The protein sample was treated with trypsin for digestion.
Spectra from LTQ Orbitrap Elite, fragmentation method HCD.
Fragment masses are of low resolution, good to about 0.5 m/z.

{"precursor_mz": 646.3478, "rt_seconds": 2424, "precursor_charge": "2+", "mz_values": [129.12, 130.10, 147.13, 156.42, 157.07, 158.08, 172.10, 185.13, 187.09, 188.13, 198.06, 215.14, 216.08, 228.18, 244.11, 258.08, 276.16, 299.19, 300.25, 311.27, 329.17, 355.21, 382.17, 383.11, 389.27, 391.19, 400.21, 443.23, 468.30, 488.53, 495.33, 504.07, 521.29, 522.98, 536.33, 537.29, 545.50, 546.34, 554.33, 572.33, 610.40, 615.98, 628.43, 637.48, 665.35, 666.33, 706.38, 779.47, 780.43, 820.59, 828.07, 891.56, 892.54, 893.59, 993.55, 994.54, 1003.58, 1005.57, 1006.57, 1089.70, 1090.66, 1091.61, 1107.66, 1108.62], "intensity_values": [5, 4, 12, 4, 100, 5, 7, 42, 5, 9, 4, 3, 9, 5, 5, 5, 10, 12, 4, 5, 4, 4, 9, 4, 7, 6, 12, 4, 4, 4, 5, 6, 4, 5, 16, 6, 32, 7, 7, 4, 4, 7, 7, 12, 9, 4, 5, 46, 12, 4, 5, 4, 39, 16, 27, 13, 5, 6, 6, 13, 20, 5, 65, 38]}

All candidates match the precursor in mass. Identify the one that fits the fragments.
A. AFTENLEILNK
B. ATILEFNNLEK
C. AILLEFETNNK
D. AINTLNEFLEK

AINTLNEFLEK (D).

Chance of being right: 0.99
Matched peaks: 129.12 -> y1-H2O, 147.13 -> y1, 157.07 -> a2, 185.13 -> b2, 258.08 -> y2-H2O, 276.16 -> y2, 299.19 -> b3, 382.17 -> b4-H2O, 389.27 -> y3, 400.21 -> b4, 495.33 -> b5-H2O, 536.33 -> y4, 537.29 -> y4 isotope, 545.50 -> y9-H2O++, 554.33 -> y9++, 610.40 -> b6-NH3, 637.48 -> p-H2O++, 665.35 -> y5, 666.33 -> y5 isotope, 779.47 -> y6, 780.43 -> y6 isotope, 892.54 -> y7, 893.59 -> y7 isotope, 993.55 -> y8, 994.54 -> y8 isotope, 1090.66 -> y9-NH3, 1091.61 -> y9-NH3 isotope, 1107.66 -> y9, 1108.62 -> y9 isotope